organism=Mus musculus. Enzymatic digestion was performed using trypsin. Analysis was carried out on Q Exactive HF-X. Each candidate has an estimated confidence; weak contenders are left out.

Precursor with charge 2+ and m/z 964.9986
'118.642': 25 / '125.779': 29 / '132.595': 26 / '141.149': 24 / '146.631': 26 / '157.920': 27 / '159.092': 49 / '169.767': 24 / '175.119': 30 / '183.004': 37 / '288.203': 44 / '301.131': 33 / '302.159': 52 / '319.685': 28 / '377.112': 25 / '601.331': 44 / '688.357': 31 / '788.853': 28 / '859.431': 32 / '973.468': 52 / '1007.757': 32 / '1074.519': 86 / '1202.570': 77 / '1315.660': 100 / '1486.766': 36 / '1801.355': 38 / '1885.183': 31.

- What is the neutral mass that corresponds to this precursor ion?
  1927.983 Da, where the mass equals 2 times (m/z − 1.00728).

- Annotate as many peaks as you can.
  W immonium at 159.092, y1 at 175.119, y2 at 288.203, int GWG at 301.131, y5 at 601.331, y6 at 688.357, y8 at 859.431, y9 at 973.468, y10 at 1074.519, y11 at 1202.570, y12 at 1315.660

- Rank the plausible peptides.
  {"VTGWGLLQTNGNSPDTLR": 0.98}

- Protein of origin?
  Chymotrypsin-like elastase family member 2A (Cela2a, P05208), residues 159 to 176.

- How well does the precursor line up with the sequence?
  Calculated m/z: 964.9949; error: +3.9 ppm.